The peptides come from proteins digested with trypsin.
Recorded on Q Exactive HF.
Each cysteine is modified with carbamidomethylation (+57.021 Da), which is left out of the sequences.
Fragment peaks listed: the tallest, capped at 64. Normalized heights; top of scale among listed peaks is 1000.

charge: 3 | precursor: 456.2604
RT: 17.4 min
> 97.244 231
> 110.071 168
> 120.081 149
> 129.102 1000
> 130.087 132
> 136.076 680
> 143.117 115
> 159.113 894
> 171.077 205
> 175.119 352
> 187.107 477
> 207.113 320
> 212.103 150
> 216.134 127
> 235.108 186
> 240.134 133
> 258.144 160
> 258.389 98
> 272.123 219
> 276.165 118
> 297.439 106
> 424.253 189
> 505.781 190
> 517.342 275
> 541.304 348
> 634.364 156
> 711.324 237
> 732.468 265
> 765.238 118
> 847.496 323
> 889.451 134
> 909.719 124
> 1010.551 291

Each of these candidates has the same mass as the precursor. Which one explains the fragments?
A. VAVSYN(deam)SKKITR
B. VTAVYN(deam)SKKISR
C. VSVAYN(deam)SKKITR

VSVAYN(deam)SKKITR, candidate C. How many b and y ions does each candidate match? 9 for A, 2 for B and 11 for C.

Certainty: firm, 99%
Identified fragments:
immonium Y	136.076
a2	159.113
y1	175.119
b2	187.107
internal-AY-CO	207.113
internal-SK	216.134
internal-AY	235.108
internal-SVA-H2O	240.134
internal-SVA	258.144
y2	276.165
y7^2+	424.253
y8^2+	505.781
y4	517.342
y9^2+	541.304
y11^2+	634.364
y6	732.468
y7	847.496
y8	1010.551